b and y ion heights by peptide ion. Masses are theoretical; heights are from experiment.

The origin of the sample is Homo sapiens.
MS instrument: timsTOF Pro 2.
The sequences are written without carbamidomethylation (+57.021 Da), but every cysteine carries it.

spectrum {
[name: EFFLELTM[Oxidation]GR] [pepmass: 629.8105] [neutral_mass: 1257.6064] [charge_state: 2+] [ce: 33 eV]
424.187 (int. 94) = b(3)
593.308 (int. 68) = y(5)
722.350 (int. 94) = y(6)
835.434 (int. 100) = y(7)
982.503 (int. 74) = y(8)
}

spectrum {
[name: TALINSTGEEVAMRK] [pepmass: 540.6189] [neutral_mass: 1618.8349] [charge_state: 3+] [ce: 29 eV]
286.176 (int. 73) = b(3)
399.260 (int. 49) = b(4)
434.254 (int. 30) = y(3)
505.292 (int. 54) = y(4)
510.761 (int. 73) = y(9)++
554.277 (int. 62) = y(10)++
604.360 (int. 30) = y(5)
611.298 (int. 82) = y(11)++
667.840 (int. 100) = y(12)++
724.382 (int. 50) = y(13)++
733.403 (int. 48) = y(6)
759.901 (int. 76) = y(14)++
862.445 (int. 59) = y(7)
919.467 (int. 46) = y(8)
1016.490 (int. 55) = b(10)
1020.514 (int. 45) = y(9)
1107.546 (int. 24) = y(10)
1221.589 (int. 44) = y(11)
1334.673 (int. 51) = y(12)
}

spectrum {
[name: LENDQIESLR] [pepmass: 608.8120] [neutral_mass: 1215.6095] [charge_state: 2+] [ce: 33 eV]
243.134 (int. 30) = b(2)
288.203 (int. 34) = y(2)
357.177 (int. 25) = b(3)
375.235 (int. 25) = y(3)
472.204 (int. 36) = b(4)
504.278 (int. 43) = y(4)
600.262 (int. 34) = b(5)
617.362 (int. 90) = y(5)
745.420 (int. 30) = y(6)
842.389 (int. 24) = b(7)
860.447 (int. 37) = y(7)
929.421 (int. 23) = b(8)
974.490 (int. 100) = y(8)
1103.533 (int. 49) = y(9)
}

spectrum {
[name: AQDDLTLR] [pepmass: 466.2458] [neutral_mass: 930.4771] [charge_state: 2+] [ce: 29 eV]
288.203 (int. 33) = y(2)
389.251 (int. 33) = y(3)
502.335 (int. 18) = y(4)
617.362 (int. 50) = y(5)
732.389 (int. 100) = y(6)
860.447 (int. 17) = y(7)
}

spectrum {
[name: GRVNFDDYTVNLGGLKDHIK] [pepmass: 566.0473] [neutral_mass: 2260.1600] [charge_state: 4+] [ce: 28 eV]
427.241 (int. 47) = b(4)
484.217 (int. 100) = b(8)++
534.741 (int. 69) = b(9)++
547.819 (int. 53) = y(10)++
574.310 (int. 69) = b(5)
597.354 (int. 39) = y(11)++
647.878 (int. 51) = y(12)++
689.337 (int. 34) = b(6)
729.409 (int. 70) = y(13)++
804.363 (int. 40) = b(7)
810.483 (int. 43) = y(7)
1024.526 (int. 22) = y(18)++
1281.586 (int. 21) = b(11)
}

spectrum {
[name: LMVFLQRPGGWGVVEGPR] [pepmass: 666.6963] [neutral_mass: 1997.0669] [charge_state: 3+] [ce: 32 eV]
245.132 (int. 30) = b(2)
329.193 (int. 8) = y(3)
344.200 (int. 25) = b(3)
444.760 (int. 18) = b(7)++
458.236 (int. 37) = y(4)
491.269 (int. 25) = b(4)
550.308 (int. 25) = b(10)++
555.788 (int. 19) = y(11)++
604.353 (int. 11) = b(5)
633.839 (int. 45) = y(12)++
643.347 (int. 39) = b(11)++
656.373 (int. 14) = y(6)
697.868 (int. 34) = y(13)++
713.394 (int. 30) = y(7)
754.410 (int. 41) = y(14)++
827.944 (int. 61) = y(15)++
877.478 (int. 100) = y(16)++
888.512 (int. 20) = b(7)
942.999 (int. 21) = y(17)++
1099.608 (int. 17) = b(10)
1110.569 (int. 29) = y(11)
}